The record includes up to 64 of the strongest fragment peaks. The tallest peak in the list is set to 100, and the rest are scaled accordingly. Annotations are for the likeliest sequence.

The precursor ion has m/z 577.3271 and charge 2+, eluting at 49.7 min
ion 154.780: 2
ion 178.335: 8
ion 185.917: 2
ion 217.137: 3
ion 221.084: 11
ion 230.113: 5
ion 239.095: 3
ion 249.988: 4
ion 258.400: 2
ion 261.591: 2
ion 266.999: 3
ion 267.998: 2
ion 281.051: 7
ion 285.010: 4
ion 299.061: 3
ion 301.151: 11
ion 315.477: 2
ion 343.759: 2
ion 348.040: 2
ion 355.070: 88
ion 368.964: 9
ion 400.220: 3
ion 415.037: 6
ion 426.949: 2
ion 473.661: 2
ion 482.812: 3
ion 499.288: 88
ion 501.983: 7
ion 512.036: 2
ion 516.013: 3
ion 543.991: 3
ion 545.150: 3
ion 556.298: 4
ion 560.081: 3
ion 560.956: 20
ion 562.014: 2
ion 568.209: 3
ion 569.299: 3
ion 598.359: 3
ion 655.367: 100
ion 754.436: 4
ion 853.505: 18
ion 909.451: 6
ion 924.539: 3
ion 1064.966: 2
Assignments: 230.113 = y2, 301.151 = y3, 400.220 = y4, 499.288 = y5, 556.298 = b5, 598.359 = y6, 655.367 = b6, 754.436 = b7, 853.505 = b8, 924.539 = b9
Possible sequences: {"VDLDLVVVAPN": "confident"}
Modified residues: none | Formula: C52H88N12O17 | Share of listed intensity explained: 51% | Bond coverage: 5 of 10 | Source protein: Translation initiation factor IF-3 (infC, P65139) | Protein positions: 45-55 | Measured neutral mass: 1152.640 Da | Peptide ends: one end was not made by the enzyme

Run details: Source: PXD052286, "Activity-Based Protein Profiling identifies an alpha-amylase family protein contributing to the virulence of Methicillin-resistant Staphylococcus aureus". Sample source (organism): Staphylococcus aureus. Experimental condition: strain: USA300 JE2; material: cells; medium: tryptic soy agar with 100 mM MgCl2; time: 24 h growth; extract: streptavidin enrichment of probe-labelled proteins. The digest was prepared with trypsin. Fragmentation by CID; spectra measured on LTQ Orbitrap.